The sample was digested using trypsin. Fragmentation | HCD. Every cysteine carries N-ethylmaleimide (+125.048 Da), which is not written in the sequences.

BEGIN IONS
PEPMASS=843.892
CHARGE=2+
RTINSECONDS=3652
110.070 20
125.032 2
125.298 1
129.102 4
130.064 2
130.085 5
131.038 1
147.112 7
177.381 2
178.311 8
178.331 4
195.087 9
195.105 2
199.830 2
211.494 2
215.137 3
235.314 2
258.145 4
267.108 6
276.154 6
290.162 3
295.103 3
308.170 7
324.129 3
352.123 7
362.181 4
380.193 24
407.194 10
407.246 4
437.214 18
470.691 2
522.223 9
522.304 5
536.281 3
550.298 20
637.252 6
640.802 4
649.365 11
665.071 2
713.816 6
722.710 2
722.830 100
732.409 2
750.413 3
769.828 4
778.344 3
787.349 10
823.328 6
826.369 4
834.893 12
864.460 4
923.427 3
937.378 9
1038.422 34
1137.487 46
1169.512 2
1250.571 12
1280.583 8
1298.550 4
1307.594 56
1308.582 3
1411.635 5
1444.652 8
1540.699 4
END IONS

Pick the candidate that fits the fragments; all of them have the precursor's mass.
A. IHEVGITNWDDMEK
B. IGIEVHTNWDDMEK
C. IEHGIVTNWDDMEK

Option C, IEHGIVTNWDDMEK. Counting the matched b and y ions gives 19 for A, 16 for B and 23 for C.

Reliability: 99%
Peaks accounted for:
110.070	imm(H)
129.102	y1-H2O
130.085	y1-NH3
147.112	y1
195.087	internal HG
215.137	a2
258.145	y2-H2O
267.108	internal EH
276.154	y2
308.170	internal HGI
324.129	internal EHG
362.181	b3-H2O
380.193	b3
407.194	y3
437.214	b4
522.223	y4
522.304	a5
550.298	b5
637.252	y5
640.802	b11++
649.365	b6
713.816	y12-H2O++
722.830	y12++
732.409	b7-H2O
750.413	b7
778.344	y13-H2O++
787.349	y13++
823.328	y6
834.893	p-H2O++
864.460	b8
937.378	y7
1038.422	y8
1137.487	y9
1250.571	y10
1280.583	b11
1307.594	y11
1411.635	b12
1444.652	y12